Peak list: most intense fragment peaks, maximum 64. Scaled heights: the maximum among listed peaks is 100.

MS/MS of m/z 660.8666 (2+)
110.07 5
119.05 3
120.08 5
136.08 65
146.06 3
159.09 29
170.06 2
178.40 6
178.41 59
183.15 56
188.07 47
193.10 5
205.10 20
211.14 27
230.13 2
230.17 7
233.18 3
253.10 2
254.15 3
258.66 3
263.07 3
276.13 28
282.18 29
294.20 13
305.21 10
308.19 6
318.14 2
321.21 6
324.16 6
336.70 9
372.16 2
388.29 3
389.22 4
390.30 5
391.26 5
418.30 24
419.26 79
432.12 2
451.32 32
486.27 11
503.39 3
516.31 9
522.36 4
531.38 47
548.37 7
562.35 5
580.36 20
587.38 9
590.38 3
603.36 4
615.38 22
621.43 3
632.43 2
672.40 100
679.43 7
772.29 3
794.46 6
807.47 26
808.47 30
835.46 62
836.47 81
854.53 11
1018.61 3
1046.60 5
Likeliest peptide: [TMTpro]-NPVGYPLAW, probability 0.99
Chemical formula: C58[13C]7H94N12[15N]2O15
Calculated mass: 1319.7199 Da
Backbone bonds with an ion: 8 of 8
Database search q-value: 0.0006
Protein match: Endoplasmic reticulum aminopeptidase 1 (ERAP1, Q9NZ08)
Taxon: Homo sapiens
Observed mass: 1319.719 Da
Identified fragments:
110.07 5 unassigned
119.05 3 unassigned
120.08 5 unassigned
136.08 65 Imm-Y
146.06 3 unassigned
159.09 29 Imm-W
170.06 2 unassigned
178.40 6 unassigned
178.41 59 unassigned
183.15 56 int. PL-CO
188.07 47 unassigned
193.10 5 unassigned
205.10 20 y1
211.14 27 int. PL
230.13 2 unassigned
230.17 7 unassigned
233.18 3 unassigned
253.10 2 unassigned
254.15 3 int. PVG
258.66 3 unassigned
263.07 3 unassigned
276.13 28 y2
282.18 29 int. PLA
294.20 13 unassigned
305.21 10 whole tag
308.19 6 unassigned
318.14 2 int. GYP
321.21 6 unassigned
324.16 6 unassigned
336.70 9 unassigned
372.16 2 unassigned
388.29 3 unassigned
389.22 4 y3
390.30 5 unassigned
391.26 5 a1
418.30 24 unassigned
419.26 79 b1
432.12 2 unassigned
451.32 32 unassigned
486.27 11 y4
503.39 3 unassigned
516.31 9 b2
522.36 4 unassigned
531.38 47 unassigned
548.37 7 unassigned
562.35 5 unassigned
580.36 20 unassigned
587.38 9 a3
590.38 3 unassigned
603.36 4 unassigned
615.38 22 b3
621.43 3 unassigned
632.43 2 unassigned
672.40 100 b4
679.43 7 unassigned
772.29 3 unassigned
794.46 6 unassigned
807.47 26 a5
808.47 30 unassigned
835.46 62 b5
836.47 81 unassigned
854.53 11 unassigned
1018.61 3 unassigned
1046.60 5 unassigned

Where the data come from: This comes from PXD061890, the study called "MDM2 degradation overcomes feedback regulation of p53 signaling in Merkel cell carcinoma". Organism(s): Homo sapiens. Cleavage enzyme: trypsin. Fragment spectra were generated by HCD and measured on Orbitrap Fusion Lumos.